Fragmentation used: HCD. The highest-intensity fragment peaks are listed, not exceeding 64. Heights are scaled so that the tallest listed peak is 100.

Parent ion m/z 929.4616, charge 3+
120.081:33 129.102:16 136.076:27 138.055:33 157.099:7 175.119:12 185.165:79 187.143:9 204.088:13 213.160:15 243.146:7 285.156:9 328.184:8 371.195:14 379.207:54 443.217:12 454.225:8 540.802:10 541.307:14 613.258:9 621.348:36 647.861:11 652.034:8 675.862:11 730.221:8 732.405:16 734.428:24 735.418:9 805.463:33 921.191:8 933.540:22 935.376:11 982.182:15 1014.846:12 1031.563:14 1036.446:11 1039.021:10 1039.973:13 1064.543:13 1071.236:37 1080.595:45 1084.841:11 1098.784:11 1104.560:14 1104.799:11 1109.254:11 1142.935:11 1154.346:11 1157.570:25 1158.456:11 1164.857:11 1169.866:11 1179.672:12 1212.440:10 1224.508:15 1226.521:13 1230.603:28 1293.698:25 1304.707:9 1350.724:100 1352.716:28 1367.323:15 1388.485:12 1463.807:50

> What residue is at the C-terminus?
N, that is, asparagine.

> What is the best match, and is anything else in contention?
IVDDC(cam)GGAFTMGVIGGGVFQAIKGFRN
ID confidence: 99%
Next best: none found

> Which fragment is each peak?
621.348 = y5+, 734.428 = y6+, 805.463 = y7+, 933.540 = y8+, 1080.595 = y9+, 540.802 = y9++, 1179.672 = y10+, 1293.698 = y12+, 1350.724 = y13+, 675.862 = y13++, 1463.807 = y14+, 732.405 = y14++, 213.160 = b2+, 328.184 = b3+, 443.217 = b4+, 935.376 = b9+, 1036.446 = b10+, 1224.508 = b12+, 185.165 = a2+, 285.156 = int(IGGG), 120.081 = Imm-F

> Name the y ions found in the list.
y5, y6, y7, y8, y9, y10, y12, y13 and y14.

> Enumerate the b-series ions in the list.
b2, b3, b4, b9, b10 and b12.